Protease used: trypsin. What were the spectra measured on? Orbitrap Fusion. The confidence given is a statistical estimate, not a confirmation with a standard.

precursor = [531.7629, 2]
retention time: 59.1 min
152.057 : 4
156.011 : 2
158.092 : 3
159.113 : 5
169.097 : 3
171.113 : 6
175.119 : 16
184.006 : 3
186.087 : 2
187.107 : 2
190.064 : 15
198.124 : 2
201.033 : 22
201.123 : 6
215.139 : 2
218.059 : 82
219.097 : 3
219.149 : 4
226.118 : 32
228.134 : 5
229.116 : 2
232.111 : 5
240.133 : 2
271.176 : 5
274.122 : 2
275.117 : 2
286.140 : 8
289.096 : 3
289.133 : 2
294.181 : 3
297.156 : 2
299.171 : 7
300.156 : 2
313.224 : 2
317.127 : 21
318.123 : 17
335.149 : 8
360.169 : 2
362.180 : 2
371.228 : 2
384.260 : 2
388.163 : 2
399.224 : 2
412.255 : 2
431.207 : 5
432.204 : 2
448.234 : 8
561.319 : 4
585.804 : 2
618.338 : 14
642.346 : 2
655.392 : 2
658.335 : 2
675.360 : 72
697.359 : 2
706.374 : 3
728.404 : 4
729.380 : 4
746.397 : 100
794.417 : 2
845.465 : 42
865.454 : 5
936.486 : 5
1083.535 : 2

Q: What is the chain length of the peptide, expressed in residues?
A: Residue count: 10.

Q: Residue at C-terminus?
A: Arginine, written R.

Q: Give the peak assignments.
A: y1 +R = 175.119; y2 +C(+57.02) = 335.149; y3 +I = 448.234; y4 +L = 561.319; y5 +G = 618.338; y6 +G = 675.360; y7 +A = 746.397; y8 +V = 845.465; b2 +GC(+57.02) = 218.059; b3 +V = 317.127; b4 +A = 388.163; y1-NH3 = 158.092; y2-NH3 = 318.123; y3-NH3 = 431.207; y6-NH3 = 658.335; a2 = 190.064; a3 = 289.133; a4 = 360.169; int(VA) = 171.113; int(AGG) = 186.087; int(VAG) = 228.134; int(IC(+57.02)) = 274.122; int(AGGL) = 299.171

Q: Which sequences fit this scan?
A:
1. GC(+57.02)VAGGLIC(+57.02)R | 0.99

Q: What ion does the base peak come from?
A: The peak at m/z 746.397 is y7: the last 7 residues (AGGLICR), charge 1+.

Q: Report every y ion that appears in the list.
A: y1, y2, y3, y4, y5, y6, y7 and y8.

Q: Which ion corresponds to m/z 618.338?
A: The peak at m/z 618.338 belongs to y5, i.e. the last 5 residues (GLICR), charge 1+.